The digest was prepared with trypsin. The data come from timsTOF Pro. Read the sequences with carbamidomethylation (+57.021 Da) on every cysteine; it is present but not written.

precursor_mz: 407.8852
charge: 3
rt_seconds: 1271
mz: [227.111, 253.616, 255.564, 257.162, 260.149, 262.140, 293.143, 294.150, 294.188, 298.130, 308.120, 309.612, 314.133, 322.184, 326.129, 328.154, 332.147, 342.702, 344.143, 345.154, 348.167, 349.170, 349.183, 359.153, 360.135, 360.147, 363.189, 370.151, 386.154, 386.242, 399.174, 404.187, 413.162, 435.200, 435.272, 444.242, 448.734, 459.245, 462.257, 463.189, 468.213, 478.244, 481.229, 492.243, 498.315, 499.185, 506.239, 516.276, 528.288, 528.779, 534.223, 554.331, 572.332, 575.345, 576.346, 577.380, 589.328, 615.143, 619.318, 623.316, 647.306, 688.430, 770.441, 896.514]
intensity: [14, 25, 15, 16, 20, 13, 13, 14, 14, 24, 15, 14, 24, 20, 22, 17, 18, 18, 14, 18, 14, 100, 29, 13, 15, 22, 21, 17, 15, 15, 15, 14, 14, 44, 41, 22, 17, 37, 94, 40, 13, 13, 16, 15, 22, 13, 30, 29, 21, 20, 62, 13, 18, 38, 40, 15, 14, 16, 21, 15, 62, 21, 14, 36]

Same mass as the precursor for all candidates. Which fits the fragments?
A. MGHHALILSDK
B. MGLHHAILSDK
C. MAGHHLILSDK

Result: A, MGHHALILSDK. How many b and y ions match? 10 for A, 5 for B and 7 for C.

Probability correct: 0.99
Ion assignments: y2 (262.14), a3 (298.13), b3-H2O (308.12), b3 (326.13), y3-NH3 (332.15), y3 (349.17), internal-HALI (435.27), y4-H2O (444.24), internal-HHAL (459.25), y4 (462.26), b4 (463.19), b5 (534.22), y5 (575.35), a6 (619.32), b6 (647.31), y6 (688.43), y8 (896.51)